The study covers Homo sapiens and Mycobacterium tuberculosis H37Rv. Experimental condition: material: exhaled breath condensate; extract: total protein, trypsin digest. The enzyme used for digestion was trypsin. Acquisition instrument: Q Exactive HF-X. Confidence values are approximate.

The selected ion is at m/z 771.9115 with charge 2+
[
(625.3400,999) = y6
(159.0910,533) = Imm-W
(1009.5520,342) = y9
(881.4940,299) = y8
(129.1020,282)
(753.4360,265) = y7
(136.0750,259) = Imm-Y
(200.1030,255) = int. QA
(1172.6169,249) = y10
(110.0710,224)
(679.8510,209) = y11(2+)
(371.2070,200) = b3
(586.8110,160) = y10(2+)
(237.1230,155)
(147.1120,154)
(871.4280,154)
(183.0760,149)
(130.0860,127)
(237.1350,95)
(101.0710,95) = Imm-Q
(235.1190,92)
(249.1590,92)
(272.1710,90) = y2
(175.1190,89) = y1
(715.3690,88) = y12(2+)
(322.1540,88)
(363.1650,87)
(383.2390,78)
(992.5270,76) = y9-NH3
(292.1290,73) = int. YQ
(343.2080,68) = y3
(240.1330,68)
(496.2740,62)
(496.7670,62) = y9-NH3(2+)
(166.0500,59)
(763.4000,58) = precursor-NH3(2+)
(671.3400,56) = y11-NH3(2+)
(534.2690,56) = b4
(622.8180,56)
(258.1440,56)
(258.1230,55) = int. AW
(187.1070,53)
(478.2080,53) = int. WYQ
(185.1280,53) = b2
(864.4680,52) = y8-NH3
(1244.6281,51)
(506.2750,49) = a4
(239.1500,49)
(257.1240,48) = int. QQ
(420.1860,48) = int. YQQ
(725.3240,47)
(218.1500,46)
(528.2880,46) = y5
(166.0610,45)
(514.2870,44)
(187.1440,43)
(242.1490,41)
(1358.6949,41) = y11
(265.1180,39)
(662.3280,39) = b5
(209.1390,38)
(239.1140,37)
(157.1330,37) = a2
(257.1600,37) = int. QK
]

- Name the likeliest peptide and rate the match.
  LAWYQQKPGQAPR
Match probability: 99%

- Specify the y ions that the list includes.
  y1, y2, y3, y5, y6, y7, y8, y9, y10, y11 and y12.